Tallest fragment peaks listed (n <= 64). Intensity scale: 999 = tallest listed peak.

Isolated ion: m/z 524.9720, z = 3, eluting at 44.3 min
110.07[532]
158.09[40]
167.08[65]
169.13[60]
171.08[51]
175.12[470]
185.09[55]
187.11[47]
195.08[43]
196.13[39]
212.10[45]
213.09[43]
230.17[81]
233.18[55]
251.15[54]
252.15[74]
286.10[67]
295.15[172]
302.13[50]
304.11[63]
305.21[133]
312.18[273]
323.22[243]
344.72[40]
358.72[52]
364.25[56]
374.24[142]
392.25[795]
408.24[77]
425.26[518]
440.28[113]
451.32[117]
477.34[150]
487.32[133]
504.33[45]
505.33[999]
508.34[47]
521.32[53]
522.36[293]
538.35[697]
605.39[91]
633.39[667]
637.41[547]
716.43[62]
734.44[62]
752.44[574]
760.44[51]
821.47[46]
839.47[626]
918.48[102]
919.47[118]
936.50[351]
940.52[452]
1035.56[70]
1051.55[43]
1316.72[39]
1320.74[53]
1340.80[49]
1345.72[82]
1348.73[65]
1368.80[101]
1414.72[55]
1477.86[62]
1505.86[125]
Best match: (tmtpro)-SLQTSDVIIHR
Reliability: 99%
Close rivals: -
Elemental formula: C62[13C]7H118N18[15N]2O21; Calculated mass: 1571.8956 Da; Error: -0.9 ppm; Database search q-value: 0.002; From protein: Membrane-associated guanylate kinase, WW and PDZ domain-containing protein 2 (Magi2, O88382); Position in protein: 915-925; Taxon: Rattus norvegicus; Cleavage: one end was not made by the enzyme
What each peak is:
mz,ion
110.07,H immonium
158.09,y1-17
175.12,y1
251.15,int(IH)
286.10,int(TSD-18)
295.15,y2-17
302.13,int(SDV)
304.11,int(TSD)
305.21,intact tag
312.18,y2
364.25,a1
392.25,b1
408.24,y3-17
425.26,y3
477.34,a2
487.32,b2-18
505.33,b2
521.32,y4-17
538.35,y4
605.39,a3
633.39,b3
637.41,y5
716.43,b4-18
734.44,b4
752.44,y6
821.47,b5
839.47,y7
918.48,b6-18
919.47,b6-17
936.50,b6
940.52,y8
1035.56,b7
1051.55,y9-17

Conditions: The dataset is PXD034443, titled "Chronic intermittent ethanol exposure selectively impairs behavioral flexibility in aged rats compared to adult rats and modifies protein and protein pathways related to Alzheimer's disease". Biological source: Rattus norvegicus. Sample conditions: material: hippocampus; time: aged (70 weeks old at start); tmt mix: ethanol gavage and water gavage rats; fraction: 24. enzyme=trypsin. The spectra were recorded on Q Exactive HF.